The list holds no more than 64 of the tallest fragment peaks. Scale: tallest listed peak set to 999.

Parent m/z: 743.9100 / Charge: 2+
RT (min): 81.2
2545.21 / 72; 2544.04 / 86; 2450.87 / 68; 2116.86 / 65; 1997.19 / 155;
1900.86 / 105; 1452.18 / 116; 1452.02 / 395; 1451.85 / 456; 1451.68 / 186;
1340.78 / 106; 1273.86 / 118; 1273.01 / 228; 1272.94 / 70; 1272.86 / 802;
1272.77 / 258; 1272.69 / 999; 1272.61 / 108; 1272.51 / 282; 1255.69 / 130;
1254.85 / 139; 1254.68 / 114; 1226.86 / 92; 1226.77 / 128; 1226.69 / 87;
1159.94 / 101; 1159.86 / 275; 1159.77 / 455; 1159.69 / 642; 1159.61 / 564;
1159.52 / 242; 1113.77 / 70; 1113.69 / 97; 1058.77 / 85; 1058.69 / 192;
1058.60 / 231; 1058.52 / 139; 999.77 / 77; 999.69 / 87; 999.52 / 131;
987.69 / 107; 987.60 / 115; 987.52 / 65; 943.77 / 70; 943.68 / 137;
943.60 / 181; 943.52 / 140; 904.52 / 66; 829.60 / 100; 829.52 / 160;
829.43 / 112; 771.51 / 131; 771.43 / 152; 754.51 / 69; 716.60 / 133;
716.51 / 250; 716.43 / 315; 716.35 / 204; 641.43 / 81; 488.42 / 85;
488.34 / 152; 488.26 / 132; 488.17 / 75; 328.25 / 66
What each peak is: y4 488.34, y6 716.43, y7 829.52, y8 943.60, y9 1058.60, y10 1159.69, y11 1272.69, b3 328.25, b7 771.43, b9 999.52, b10 1113.69, b11 1226.77, b12 1340.78, y11-18 1254.85, b6-17 641.43, b7-17 754.51, y11-18+i 1255.69
Top hit: TLITDNLDLNLNK
Reliability: confident, 99%
Mods: none | Precursor mass error: +1.1 ppm | Bond coverage: 10 of 12 | Protein: Branched-chain amino acid transport system / permease component family protein (TS59_0009, A0AAE2EIU1) | Neutral mass: 1485.805 Da | Order not fixed by the main ion series: T1-L2, D8-L9

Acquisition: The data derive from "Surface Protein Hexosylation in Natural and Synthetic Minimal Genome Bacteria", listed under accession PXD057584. Species in the dataset: Mycoplasmoides genitalium G37 and Mycoplasma mycoides subsp. capri str. GM12. The study tests whether the surface protein hexosylation system, which uses hexoses cleaved from exogenous oligosaccharides, is conserved in minimal-genome mycoplasmas, including the synthetic minimal bacterium JCVI-Syn3A. Membrane-enriched proteins were digested and analysed by LC-MS/MS to find hexosylated peptides and sites. Experimental condition: strain: JCVI-Syn3A; material: membrane-enriched cell fraction; genotype: synthetic minimal genome; medium: SP4 medium with 3 mg/mL maltose; time: stationary phase; extract: trypsin/Lys-C digest, C18 cleanup. Protein digestion was performed with trypsin. Data were collected on LTQ Orbitrap Velos Pro. The fragment scans are low resolution (about ±0.5 m/z).